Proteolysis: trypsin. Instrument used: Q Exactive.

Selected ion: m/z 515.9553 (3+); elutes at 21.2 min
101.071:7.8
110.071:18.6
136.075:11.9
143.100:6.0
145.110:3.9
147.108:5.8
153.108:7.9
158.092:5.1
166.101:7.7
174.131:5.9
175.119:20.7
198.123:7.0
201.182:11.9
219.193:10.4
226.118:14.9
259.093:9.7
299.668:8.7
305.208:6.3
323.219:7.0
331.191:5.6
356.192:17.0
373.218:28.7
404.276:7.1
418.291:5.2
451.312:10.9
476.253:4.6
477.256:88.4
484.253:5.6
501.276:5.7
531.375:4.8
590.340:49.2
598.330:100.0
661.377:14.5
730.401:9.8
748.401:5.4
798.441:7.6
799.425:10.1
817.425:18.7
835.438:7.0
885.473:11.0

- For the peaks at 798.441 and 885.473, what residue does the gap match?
  Gap: 87.032 | Match: serine (S) | Residue mass: 87.032

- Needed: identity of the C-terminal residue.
  R, that is, arginine.

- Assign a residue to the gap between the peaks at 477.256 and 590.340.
  The distance between the peaks is 113.084, which fits the residue mass of leucine or isoleucine (L/I), 113.084.

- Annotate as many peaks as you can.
  y1+ = 175.119; y3+ = 373.218; y4+ = 501.276; y5+ = 598.330; y5++ = 299.668; y7+ = 798.441; y8+ = 885.473; b2+ = 477.256; b3+ = 590.340; b4+ = 661.377; b5+ = 748.401; b6+ = 835.438; y1-NH3+ = 158.092; y3-NH3+ = 356.192; y4-NH3+ = 484.253; b5-H2O+ = 730.401; b6-H2O+ = 817.425; int. PQ-CO = 198.123; int. PQ = 226.118; Imm-Q = 101.071; intact tag = 305.208

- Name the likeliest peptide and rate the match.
  (+304.21)-GDIASSLPQPTR, 99%